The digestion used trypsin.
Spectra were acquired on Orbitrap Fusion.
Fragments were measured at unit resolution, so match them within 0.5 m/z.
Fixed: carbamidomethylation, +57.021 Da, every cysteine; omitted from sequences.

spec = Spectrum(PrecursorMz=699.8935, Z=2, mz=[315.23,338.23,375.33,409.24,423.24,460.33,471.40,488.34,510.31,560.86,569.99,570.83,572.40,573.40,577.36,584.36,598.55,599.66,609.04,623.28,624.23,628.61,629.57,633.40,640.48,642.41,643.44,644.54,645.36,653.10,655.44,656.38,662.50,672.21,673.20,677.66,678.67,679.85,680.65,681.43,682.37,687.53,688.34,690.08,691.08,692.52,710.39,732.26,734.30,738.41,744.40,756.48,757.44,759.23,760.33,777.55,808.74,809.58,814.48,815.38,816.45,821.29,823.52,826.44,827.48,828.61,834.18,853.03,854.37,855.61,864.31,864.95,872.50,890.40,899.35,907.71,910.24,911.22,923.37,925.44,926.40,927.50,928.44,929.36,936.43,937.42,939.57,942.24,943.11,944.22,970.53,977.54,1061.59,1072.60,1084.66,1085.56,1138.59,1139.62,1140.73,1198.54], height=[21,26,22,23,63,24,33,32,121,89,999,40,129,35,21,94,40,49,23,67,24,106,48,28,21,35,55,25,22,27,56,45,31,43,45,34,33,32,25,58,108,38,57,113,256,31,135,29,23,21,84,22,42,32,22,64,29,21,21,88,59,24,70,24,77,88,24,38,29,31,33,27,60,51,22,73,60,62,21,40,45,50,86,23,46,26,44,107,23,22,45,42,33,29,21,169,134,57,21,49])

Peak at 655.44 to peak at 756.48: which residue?
Measured gap 101.04 versus residue mass 101.05: a match to threonine (T).

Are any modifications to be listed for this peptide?
No modifications to list.

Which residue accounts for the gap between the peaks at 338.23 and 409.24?
The observed gap, 71.01, agrees with the residue mass of alanine (A), 71.04.

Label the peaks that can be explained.
mz,ion
338.23,y2
409.24,y3
560.86,y10-18^2
569.99,y10^2
572.40,y4
573.40,y4 13C
584.36,b5
655.44,b6
691.08,parent-18^2
738.41,b7-18
744.40,y6
756.48,b7
815.38,y7
816.45,y7 13C
827.48,b8
928.44,y8
929.36,y8 13C
1061.59,b10
1138.59,y10
1139.62,y10 13C

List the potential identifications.
LFPLLATAYAYR
Estimated confidence: 99%
Could also be: none found

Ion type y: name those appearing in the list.
y2, y3, y4, y6, y7, y8 and y10.

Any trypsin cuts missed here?
Zero.

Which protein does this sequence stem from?
Acyl-coenzyme A oxidase (KP509_08G071700, A0A8T2U950), residues 353 to 364 (not unique: other genes encoding it, 2).